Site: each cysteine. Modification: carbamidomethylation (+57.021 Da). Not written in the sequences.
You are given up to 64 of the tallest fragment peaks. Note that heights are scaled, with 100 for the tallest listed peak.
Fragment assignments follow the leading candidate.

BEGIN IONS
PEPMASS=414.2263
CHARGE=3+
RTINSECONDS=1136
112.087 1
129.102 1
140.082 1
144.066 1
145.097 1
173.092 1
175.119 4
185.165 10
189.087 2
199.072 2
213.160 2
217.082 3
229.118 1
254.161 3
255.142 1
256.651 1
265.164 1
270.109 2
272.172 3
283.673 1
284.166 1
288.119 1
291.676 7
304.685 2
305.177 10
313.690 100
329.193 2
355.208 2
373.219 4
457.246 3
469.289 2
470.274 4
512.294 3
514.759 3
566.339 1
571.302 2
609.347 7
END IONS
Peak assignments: 175.119 [y1 +R], 272.172 [y2 +P], 373.219 [y3 +T], 265.164 [y4 2+ +R], 313.690 [y5 2+ +P], 457.246 [y8 2+ +TAD], 514.759 [y9 2+ +D], 571.302 [y10 2+ +L], 213.160 [b2 +VL], 254.161 [y2-H2O], 255.142 [y2-NH3], 355.208 [y3-H2O], 512.294 [y4-NH3], 256.651 [y4-NH3 2+], 609.347 [y5-NH3], 304.685 [y5-H2O 2+], 305.177 [y5-NH3 2+], 185.165 [a2], 145.097 [int TA-CO], 173.092 [int TA], 189.087 [int DT-CO], 199.072 [int DT-H2O], 217.082 [int DT], 229.118 [int LD], 270.109 [int DTA-H2O], 288.119 [int DTA], 112.087 [imm R-NH3]
Proposed peptides:
1. VLDTADPRTPR | almost certain
Modifications: none
Monoisotopic mass: 1239.6571 Da
Precursor error: -0.1 ppm
Intensity explained: 89%
Order taken from the database: T4-D6

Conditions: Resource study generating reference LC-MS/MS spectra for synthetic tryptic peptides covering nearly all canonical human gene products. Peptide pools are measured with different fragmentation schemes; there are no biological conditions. Sample details: run type: standard. Ions fragmented via HCD. Origin: chemical peptide synthesis.